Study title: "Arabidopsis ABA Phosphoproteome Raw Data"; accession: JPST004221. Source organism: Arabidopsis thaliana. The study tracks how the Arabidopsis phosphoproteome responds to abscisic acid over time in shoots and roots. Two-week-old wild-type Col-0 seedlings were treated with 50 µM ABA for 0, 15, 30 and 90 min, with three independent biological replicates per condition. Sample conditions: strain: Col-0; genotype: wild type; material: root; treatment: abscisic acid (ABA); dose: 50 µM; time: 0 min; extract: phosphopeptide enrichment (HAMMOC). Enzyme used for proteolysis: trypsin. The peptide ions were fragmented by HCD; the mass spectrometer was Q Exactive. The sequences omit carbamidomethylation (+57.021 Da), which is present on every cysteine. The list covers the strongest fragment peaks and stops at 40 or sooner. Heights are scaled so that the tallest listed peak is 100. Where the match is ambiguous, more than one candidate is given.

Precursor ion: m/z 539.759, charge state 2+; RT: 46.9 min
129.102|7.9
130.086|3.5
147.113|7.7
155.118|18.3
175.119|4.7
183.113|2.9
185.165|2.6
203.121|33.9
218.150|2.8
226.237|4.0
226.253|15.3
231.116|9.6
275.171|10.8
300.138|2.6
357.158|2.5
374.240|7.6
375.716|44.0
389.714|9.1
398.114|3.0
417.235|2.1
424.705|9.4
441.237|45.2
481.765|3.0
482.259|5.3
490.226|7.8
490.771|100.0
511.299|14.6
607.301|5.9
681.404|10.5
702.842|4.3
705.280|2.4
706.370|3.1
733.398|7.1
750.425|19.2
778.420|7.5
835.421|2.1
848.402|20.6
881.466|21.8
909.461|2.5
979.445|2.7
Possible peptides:
- VMS[+79.9663]GIHVGAK (firm)
Mods: phosphorylation on S3
Chemical formula: C43H76N13O15PS
Share of listed intensity explained: 81%
Cleavages seen: 8 of 9
Explained peaks:
- 129.102: y1-18
- 130.086: y1-17
- 147.113: y1
- 203.121: a2
- 218.150: y2
- 231.116: b2
- 275.171: y3
- 300.138: b3-98
- 357.158: b4-98
- 374.240: y4
- 375.716: y8-98(2+)
- 398.114: b3
- 424.705: y8(2+)
- 441.237: y9-98(2+)
- 490.226: y9(2+)
- 490.771: p-98(2+)
- 511.299: y5
- 607.301: b6-98
- 681.404: y7
- 705.280: b6
- 706.370: b7-98
- 750.425: y8-98
- 848.402: y8
- 881.466: y9-98
- 979.445: y9